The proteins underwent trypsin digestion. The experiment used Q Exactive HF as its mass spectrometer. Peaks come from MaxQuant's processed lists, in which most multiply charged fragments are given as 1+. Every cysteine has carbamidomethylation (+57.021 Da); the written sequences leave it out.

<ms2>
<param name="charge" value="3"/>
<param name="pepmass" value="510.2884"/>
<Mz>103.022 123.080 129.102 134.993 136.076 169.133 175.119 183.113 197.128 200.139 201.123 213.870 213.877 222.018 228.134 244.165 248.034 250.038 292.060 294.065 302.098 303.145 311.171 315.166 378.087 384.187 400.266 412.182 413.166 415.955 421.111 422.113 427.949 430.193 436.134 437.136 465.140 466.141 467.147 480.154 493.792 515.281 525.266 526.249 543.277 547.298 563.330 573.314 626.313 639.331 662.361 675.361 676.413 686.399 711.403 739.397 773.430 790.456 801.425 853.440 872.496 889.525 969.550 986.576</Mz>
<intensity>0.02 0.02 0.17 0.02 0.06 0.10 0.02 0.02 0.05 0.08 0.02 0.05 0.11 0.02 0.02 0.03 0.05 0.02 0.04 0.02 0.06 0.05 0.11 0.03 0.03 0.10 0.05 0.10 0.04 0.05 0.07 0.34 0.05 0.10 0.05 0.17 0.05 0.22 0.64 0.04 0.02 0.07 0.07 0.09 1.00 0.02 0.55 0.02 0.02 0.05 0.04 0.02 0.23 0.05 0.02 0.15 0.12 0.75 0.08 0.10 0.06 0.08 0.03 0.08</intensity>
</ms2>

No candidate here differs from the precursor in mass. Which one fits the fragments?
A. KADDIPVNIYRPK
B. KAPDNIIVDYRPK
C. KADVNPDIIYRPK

The answer is KADDIPVNIYRPK, option A.

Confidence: very high
Ion assignments:
129.102 y1-H2O
136.076 imm(Y)
169.133 internal PV-CO
183.113 b2-NH3
197.128 internal PV
200.139 b2
228.134 internal NI
244.165 y2
302.098 internal ADD
311.171 internal PVN
315.166 b3
400.266 y3
412.182 b4-H2O
413.166 b4-NH3
430.193 b4
493.792 y8++
515.281 a5
525.266 b5-H2O
526.249 b5-NH3
543.277 b5
547.298 internal NIYR
563.330 y4
676.413 y5
711.403 a7
739.397 b7
773.430 y6-NH3
790.456 y6
853.440 b8
872.496 y7-NH3
889.525 y7
969.550 y8-NH3
986.576 y8